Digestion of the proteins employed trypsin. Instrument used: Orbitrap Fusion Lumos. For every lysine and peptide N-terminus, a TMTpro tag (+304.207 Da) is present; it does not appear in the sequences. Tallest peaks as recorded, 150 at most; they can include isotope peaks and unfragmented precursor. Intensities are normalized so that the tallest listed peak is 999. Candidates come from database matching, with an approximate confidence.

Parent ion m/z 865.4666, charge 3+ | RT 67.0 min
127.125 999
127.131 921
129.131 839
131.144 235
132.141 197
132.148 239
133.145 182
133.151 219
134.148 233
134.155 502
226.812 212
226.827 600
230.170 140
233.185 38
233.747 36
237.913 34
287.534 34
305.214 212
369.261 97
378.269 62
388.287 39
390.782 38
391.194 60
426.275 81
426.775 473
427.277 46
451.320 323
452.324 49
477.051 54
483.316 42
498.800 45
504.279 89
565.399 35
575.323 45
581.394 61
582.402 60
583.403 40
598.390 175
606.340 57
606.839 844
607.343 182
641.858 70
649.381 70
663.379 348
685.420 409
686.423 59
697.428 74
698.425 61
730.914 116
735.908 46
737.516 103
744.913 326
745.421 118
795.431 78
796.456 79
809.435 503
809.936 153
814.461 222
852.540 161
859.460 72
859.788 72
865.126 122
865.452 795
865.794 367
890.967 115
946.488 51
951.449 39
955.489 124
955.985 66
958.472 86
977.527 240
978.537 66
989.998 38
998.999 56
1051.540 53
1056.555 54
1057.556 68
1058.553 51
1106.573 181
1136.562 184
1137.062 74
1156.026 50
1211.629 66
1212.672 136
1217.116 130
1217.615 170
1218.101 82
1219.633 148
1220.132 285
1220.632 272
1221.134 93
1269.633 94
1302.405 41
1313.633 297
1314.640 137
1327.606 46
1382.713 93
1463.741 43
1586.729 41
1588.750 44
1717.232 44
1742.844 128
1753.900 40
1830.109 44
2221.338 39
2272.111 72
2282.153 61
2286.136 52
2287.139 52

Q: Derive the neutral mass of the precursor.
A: 2593.378 Da = 3 × (m/z − 1.00728).

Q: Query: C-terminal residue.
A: That is lysine (K).

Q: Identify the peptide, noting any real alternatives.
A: KN[Deamidated]GSTDIYEYESFK, probability 0.99

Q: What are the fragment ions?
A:
  127.125 tag reporter
  127.131 tag reporter
  606.839 b6++
  129.131 tag reporter
  809.435 b9++
  134.155 tag reporter
  426.775 b2++
  685.420 y3
  663.379 b7++
  744.913 b8++
  451.320 y1
  977.527 y5
  132.148 tag reporter
  131.144 tag reporter
  134.148 tag reporter
  814.461 y4
  133.151 tag reporter
  305.214 tag ion
  132.141 tag reporter
  133.145 tag reporter
  607.343 b6++ isotope
  1106.573 y6
  598.390 y2
  852.540 b2
  809.936 b9++ isotope
  1212.672 b6
  1742.844 y12
  955.489 b11++
  745.421 b8++ isotope
  890.967 b10++
  737.516 b1
  369.261 b1++
  1269.633 y7
  1382.713 y8
  796.456 y4-H2O
  859.788 precursor-H2O+++ isotope
  859.460 precursor-H2O+++
  978.537 y5 isotope
  955.985 b11++ isotope
  686.423 y3 isotope
  998.999 b12++
  946.488 b11-H2O++
  452.324 y1 isotope
  735.908 b8-H2O++
  427.277 b2++ isotope
  498.800 b4++
  989.998 b12-H2O++

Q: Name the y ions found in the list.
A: y1, y2, y3, y4, y5, y6, y7, y8 and y12.

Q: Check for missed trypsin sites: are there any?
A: Yes; the enzyme missed 1, after K1.

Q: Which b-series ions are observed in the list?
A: b1, b2, b4, b6, b7, b8, b9, b10, b11 and b12.